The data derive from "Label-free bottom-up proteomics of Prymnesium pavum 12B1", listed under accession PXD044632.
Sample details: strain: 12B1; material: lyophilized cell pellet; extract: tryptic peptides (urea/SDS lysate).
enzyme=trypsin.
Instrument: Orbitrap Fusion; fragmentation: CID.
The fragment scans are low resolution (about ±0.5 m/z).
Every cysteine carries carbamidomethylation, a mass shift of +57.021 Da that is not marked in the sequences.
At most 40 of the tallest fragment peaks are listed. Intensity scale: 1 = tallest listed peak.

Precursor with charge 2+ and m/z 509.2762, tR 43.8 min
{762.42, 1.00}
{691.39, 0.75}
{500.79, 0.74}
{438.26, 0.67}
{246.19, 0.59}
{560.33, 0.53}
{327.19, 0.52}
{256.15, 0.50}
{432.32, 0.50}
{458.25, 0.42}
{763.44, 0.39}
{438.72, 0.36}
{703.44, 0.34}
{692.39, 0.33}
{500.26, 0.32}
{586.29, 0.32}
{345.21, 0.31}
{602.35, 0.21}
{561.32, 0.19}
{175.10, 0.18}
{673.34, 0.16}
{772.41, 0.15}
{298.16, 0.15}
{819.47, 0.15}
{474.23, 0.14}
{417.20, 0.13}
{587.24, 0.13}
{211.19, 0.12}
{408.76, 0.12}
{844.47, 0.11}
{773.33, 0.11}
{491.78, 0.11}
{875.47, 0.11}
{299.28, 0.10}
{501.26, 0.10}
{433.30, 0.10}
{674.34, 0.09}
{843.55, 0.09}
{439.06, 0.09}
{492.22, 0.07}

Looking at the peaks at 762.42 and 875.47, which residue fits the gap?
Observed 113.05, residue mass 113.08, matched to leucine or isoleucine (L/I).

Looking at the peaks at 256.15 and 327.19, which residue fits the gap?
Difference 71.04, in line with alanine (A) (residue mass 71.04).

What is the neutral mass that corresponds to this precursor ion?
The calculation (m/z − 1.00728) × 2 returns 1016.538 Da.

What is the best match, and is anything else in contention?
AAIAMQSVAR
Certainty: firm, 99%
Alternative assignments: -

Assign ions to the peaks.
- 762.42: y7
- 691.39: y6
- 438.26: y8++
- 246.19: y2
- 560.33: y5
- 327.19: b4
- 256.15: b3
- 432.32: y4
- 458.25: b5
- 763.44: y7 13C
- 692.39: y6 13C
- 500.26: precursor-H2O++
- 586.29: b6
- 345.21: y3
- 561.32: y5 13C
- 175.10: y1
- 673.34: b7
- 772.41: b8
- 474.23: y9++
- 587.24: b6 13C
- 875.47: y8
- 433.30: y4 13C
- 843.55: b9

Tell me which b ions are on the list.
b3, b4, b5, b6, b7, b8 and b9.

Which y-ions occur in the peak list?
y1, y2, y3, y4, y5, y6, y7, y8 and y9.

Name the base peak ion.
At m/z 762.42 the ion is y7, which denotes the last 7 residues (AMQSVAR), charge 1+.